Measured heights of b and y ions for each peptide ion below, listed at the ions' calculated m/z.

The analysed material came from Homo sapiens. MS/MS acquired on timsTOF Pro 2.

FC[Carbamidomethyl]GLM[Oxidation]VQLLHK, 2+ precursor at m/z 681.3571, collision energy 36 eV
397.256 / 65 "y3"; 510.340 / 69 "y4"; 625.247 / 79 "b5"; 638.398 / 100 "y5"; 737.467 / 63 "y6"; 884.502 / 56 "y7"; 997.586 / 88 "y8"; 1054.608 / 71 "y9";
1214.638 / 68 "y10"

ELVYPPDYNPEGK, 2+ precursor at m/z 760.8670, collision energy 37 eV
204.134 / 5 "y2"; 243.134 / 74 "b2"; 342.202 / 54 "b3"; 430.230 / 53 "y4"; 505.266 / 47 "b4"; 602.318 / 26 "b5"; 919.416 / 36 "y8"; 977.461 / 23 "b8";
1016.468 / 100 "y9"; 1179.532 / 35 "y10"; 1278.600 / 29 "y11"

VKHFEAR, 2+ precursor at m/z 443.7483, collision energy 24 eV
228.171 / 43 "b2"; 246.156 / 25 "y2"; 365.230 / 22 "b3"; 375.199 / 27 "y3"; 522.267 / 78 "y4"; 641.341 / 18 "b5"; 659.326 / 100 "y5"; 787.421 / 25 "y6"

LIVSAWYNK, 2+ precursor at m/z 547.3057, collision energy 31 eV
227.175 / 66 "b2"; 261.156 / 32 "y2"; 326.244 / 29 "b3"; 413.276 / 37 "b4"; 424.219 / 48 "y3"; 484.313 / 32 "b5"; 610.298 / 57 "y4"; 670.392 / 26 "b6";
681.336 / 58 "y5"; 768.367 / 52 "y6"; 867.436 / 100 "y7"; 980.520 / 25 "y8"